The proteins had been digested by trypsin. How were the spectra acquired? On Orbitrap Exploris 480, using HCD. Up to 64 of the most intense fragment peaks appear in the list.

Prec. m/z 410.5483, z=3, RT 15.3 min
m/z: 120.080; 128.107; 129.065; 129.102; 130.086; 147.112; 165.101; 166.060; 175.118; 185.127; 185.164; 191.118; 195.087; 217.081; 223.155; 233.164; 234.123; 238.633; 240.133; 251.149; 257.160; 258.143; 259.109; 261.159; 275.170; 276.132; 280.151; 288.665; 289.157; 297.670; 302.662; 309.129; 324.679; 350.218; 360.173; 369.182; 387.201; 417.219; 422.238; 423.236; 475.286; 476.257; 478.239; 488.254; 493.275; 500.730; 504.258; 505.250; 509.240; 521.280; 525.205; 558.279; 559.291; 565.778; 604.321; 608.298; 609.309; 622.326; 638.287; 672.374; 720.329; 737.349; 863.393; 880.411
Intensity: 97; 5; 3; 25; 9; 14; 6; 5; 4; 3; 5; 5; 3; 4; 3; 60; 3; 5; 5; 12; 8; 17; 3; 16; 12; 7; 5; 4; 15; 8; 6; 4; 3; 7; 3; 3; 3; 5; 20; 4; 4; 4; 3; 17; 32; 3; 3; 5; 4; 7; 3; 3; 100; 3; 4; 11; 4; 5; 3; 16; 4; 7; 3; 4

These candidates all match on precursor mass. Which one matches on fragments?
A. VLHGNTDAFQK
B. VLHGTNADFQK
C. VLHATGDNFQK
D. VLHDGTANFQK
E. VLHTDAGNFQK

A
Matched ions (b and y): 14 for A, 10 for B, 8 for C, 8 for D and 8 for E.

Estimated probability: 99%
Ion assignments:
120.080: imm. F
129.102: y1-H2O
130.086: y1-NH3
147.112: y1
185.164: a2
195.087: HG internal
217.081: TD internal
223.155: LH-CO internal
251.149: LH internal
257.160: y2-H2O
258.143: y2-NH3
275.170: y2
276.132: FQ internal
302.662: b6-H2O++
309.129: HGN internal
350.218: b3
360.173: b7-H2O++
369.182: b7++
422.238: y3
478.239: b9++
493.275: y4
500.730: y9-NH3++
504.258: b5-NH3
509.240: y9++
521.280: b5
565.778: y10++
604.321: b6-H2O
608.298: y5
622.326: b6
720.329: b7-NH3
737.349: b7
863.393: y8-NH3
880.411: y8